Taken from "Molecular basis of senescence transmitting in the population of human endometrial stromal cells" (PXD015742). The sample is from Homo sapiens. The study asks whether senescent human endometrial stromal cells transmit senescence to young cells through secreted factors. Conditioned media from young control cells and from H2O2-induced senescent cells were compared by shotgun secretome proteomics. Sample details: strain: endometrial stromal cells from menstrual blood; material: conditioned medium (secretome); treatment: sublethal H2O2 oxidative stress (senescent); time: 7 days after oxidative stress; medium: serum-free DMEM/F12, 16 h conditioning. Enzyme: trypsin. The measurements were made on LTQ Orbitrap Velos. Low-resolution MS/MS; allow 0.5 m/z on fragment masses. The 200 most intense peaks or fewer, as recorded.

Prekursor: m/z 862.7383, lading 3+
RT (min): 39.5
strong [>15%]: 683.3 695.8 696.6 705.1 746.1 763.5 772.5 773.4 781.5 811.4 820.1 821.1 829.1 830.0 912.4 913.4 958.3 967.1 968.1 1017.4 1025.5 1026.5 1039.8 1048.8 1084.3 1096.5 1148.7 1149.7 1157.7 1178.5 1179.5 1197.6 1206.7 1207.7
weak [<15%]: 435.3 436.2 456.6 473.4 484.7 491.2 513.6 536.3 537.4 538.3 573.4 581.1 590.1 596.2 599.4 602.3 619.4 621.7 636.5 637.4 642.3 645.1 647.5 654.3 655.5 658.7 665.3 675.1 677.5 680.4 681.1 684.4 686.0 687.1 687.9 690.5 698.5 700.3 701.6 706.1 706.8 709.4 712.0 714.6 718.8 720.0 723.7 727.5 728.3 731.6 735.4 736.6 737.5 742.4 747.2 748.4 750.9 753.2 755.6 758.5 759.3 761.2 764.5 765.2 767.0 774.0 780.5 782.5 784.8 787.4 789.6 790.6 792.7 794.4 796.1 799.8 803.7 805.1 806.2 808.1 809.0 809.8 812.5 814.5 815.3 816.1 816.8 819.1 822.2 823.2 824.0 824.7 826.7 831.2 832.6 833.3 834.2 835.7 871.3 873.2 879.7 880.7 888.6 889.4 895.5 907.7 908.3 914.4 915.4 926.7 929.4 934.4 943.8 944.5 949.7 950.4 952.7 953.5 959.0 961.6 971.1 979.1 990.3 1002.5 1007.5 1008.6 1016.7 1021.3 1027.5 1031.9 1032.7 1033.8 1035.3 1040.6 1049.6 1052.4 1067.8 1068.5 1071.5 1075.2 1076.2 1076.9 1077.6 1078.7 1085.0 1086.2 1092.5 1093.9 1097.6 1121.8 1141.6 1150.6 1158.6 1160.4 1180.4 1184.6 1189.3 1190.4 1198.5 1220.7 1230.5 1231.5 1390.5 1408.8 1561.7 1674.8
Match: GSQFAYGDHQSPNTAITQM[+15.9949]TFLR (almost certain)
PTMs: oxidation on M19
Monoisotopic mass: 2585.1969 Da
Error: -1.5 ppm
Share of listed intensity explained: 50%
Backbone bonds with an ion: 15 of 22
Protein: Collagen alpha-2(V) chain (COL5A2, P05997)
Residues: 1369-1391
Neutral mass: 2585.193 Da
Residues whose order the peaks leave open: G1-Q3, G7-Q10, P12-N13, F21-L22
Annotation: 435.3 -> y3 | 536.3 -> y4 | 683.3 -> y5 | 811.4 -> y6 | 912.4 -> y7 | 1025.5 -> y8 | 1096.5 -> y9 | 1197.6 -> y10 | 705.1 -> y12 2+ | 748.4 -> y13 2+ | 967.1 -> y17 2+ | 1048.8 -> y18 2+ | 1084.3 -> y19 2+ | 1157.7 -> y20 2+ | 491.2 -> b5 | 654.3 -> b6 | 1178.5 -> b11 | 590.1 -> b11 2+ | 746.1 -> b14 2+ | 1561.7 -> b15 | 781.5 -> b15 2+ | 1674.8 -> b16 | 888.6 -> b17 2+ | 952.7 -> b18 2+ | 1206.7 -> b22 2+ | 1007.5 -> y8-H2O | 1148.7 -> y20-H2O 2+ | 829.1 -> b16-H2O 2+ | 695.8 -> b13 2+ or y12-H2O 2+ | 772.5 -> b15-H2O 2+ or y20 3+ | 436.2 -> y3 M+1 | 537.4 -> y4 M+1 | 684.4 -> y5 M+1 | 913.4 -> y7 M+1 | 1008.6 -> y8-H2O M+1 | 1026.5 -> y8 M+1 | 1097.6 -> y9 M+1 | 1179.5 -> b11 M+1 | 1198.5 -> y10 M+1